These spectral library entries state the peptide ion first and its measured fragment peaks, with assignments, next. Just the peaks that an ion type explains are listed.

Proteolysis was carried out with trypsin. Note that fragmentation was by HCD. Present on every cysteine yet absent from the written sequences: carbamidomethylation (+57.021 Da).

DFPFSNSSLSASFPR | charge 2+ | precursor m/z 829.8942
```
120.08;95 imm. F
158.09;8 y1-NH3
173.13;11 SL-CO internal
175.12;27 y1
201.12;11 SL internal
202.08;8 SN internal
217.13;100 FP-CO internal
235.11;56 a2
245.13;42 FP internal
255.14;29 y2-NH3
263.10;16 b2
272.17;29 y2
332.16;18 a3
419.24;9 y3
506.27;13 y4
577.31;14 y5
664.34;28 y6
777.42;18 y7
864.46;25 y8
951.49;27 y9
1065.53;27 y10
1135.54;14 y11-NH3
1152.56;61 y11
1299.63;27 y12
1396.68;12 y13
```
Match confidence: confident

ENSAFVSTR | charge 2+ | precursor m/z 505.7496
```
72.08;78 imm. V
74.06;33 imm. T
84.04;100 imm. E-H2O
87.06;21 imm. N
102.06;48 a1
112.09;18 imm. R-NH3
120.08;50 imm. F
158.09;18 y1-NH3
175.12;69 y1
216.10;21 a2
226.08;37 b2-H2O
313.11;21 b3-H2O
363.20;40 y3
462.27;37 y4
609.34;42 y5
680.37;17 y6
767.40;15 y7
```
Match confidence: confident